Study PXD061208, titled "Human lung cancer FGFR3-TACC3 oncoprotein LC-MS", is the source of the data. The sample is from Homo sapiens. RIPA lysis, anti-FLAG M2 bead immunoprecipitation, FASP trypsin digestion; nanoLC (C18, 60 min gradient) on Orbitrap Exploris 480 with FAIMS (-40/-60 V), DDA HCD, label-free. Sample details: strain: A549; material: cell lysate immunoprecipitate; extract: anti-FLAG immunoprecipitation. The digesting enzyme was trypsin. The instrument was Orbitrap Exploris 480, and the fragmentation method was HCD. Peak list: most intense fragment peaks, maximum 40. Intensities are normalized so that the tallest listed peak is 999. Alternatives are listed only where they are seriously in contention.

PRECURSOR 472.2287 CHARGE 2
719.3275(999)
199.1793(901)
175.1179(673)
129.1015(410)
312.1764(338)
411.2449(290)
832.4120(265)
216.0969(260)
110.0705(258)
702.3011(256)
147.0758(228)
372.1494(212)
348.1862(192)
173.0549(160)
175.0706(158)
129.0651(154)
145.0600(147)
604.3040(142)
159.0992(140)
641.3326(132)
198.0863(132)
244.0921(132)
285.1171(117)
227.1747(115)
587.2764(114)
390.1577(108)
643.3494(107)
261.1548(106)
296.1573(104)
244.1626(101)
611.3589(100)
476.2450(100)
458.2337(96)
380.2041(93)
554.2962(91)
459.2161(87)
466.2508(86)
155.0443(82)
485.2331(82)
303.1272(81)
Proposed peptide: SSQSLEHR
Estimated confidence: high
Modifications: none
Bond coverage: 5 of 7
Source protein: BCL-6 corepressor-like protein 1 (BCORL1, Q5H9F3)
Species: Homo sapiens
Neutral mass: 942.443 Da
Termini: one end was not made by the enzyme
Labelled peaks: {"175.1179": "y1", "312.1764": "y2", "554.2962": "y4", "641.3326": "y5", "175.0706": "b2", "303.1272": "b3", "390.1577": "b4", "285.1171": "b3-H2O", "372.1494": "b4-H2O", "485.2331": "b5-H2O", "147.0758": "a2", "110.0705": "immonium H"}